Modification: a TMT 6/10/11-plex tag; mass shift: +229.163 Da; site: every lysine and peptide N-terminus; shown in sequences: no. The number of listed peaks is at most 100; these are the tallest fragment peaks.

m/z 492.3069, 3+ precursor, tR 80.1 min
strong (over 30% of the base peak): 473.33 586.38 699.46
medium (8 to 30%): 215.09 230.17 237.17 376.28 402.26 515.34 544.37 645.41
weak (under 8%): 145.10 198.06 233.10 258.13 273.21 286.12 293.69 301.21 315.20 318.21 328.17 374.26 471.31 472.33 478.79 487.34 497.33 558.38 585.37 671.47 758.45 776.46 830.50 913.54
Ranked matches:
#1 ATLAIMTAPK	99%
Calculated monoisotopic mass: 1473.8995 Da
Precursor error: -0.4 ppm
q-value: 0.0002
Protein match: Bent, isoform F (bt, D1YSG0)
Taxon: Drosophila melanogaster
Observed mass: 1473.899 Da
Fragment annotation:
mz,ion
215.09,internal MT-H2O
230.17,tag ion
233.10,internal MT
237.17,y2^2+
273.21,a1
301.21,b1
374.26,a2
376.28,y1
402.26,b2
473.33,y2
487.34,a3
497.33,b3-H2O
515.34,b3
544.37,y3
558.38,a4
586.38,b4
645.41,y4
671.47,a5
699.46,b5
758.45,y5-H2O
776.46,y5
830.50,b6
913.54,b7-H2O

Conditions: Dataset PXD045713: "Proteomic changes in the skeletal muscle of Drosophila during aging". Species: Drosophila melanogaster. Experimental condition: run type: fraction series; strain: w1118; material: thorax (skeletal muscle), male; mixed conditions: age 1 week and 8 weeks; fraction: 14. Peptides were produced with trypsin as the protease. Recorded with HCD fragmentation (instrument: Orbitrap Fusion).